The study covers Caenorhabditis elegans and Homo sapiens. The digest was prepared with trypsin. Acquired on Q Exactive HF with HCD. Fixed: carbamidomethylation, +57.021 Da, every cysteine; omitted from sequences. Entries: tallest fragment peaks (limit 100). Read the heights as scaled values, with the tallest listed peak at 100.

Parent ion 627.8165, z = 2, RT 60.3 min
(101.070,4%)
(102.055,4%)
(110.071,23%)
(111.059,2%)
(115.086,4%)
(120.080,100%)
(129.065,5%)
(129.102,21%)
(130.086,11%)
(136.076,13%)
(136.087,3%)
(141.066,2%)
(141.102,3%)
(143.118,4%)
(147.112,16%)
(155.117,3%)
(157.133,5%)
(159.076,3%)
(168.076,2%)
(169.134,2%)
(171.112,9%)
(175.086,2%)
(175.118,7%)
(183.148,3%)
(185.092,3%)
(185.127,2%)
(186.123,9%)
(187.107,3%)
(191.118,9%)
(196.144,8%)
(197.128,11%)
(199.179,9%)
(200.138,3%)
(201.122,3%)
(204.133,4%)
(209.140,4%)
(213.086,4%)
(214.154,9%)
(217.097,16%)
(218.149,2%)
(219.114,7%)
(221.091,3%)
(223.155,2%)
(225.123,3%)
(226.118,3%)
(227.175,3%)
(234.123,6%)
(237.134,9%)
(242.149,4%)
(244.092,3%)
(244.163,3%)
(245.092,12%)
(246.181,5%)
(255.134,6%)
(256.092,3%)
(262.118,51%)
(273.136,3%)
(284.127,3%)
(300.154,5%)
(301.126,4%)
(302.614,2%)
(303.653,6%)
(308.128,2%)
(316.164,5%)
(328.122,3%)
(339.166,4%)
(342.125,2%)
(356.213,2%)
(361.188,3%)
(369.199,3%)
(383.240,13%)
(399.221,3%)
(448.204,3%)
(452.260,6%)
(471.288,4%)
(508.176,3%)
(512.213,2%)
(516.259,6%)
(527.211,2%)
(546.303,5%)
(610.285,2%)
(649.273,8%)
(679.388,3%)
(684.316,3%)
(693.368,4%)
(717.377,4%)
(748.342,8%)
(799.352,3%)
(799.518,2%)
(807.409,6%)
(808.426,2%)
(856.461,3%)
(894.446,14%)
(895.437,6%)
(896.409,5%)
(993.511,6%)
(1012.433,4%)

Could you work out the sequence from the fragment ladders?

Given a precursor m/z of 627.8165 and a charge of 2+, the neutral mass equals 1253.618 Da.

The y series is read from the C-terminus and starts from water plus a proton (19.018):
y1 147.112: +128.094 = K
y2 246.181: +99.069 = V
y3 383.240: +137.059 = H
y4 546.303: +163.063 = Y
y5 693.368: +147.065 = F
y6 807.409: +114.041 = N
y7 894.446: +87.037 = S
y8 993.511: +99.065 = V
How far from the last y ion to MH+? 261.11 = a gap that could be F + N

b series read N-terminus first; origin at a proton (1.007):
b2 262.118: +261.111 = a gap that could be F + N
b3 361.188: +99.070 = V

What the steps support is <gap 261.111>VSNFYHVK; they leave the rest open.

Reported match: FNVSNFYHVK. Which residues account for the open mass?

FN weighs 261.111, for the gap of 261.111.
Calculated mass 1253.619 Da; observed 1253.618 Da.

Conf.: firm
Identified fragments: immonium H (110.071); immonium F (120.080); y1-H2O (129.102); y1-NH3 (130.086); immonium Y (136.076); y1 (147.112); int. VS (187.107); int. HV-CO (209.140); a2 (234.123); int. HV (237.134); b2-NH3 (245.092); y2 (246.181); b2 (262.118); int. YH-CO (273.136); int. YH (301.126); b3 (361.188); y3 (383.240); int. SNFY (512.213); y4 (546.303); y5 (693.368); y6 (807.409); y7 (894.446); y8 (993.511)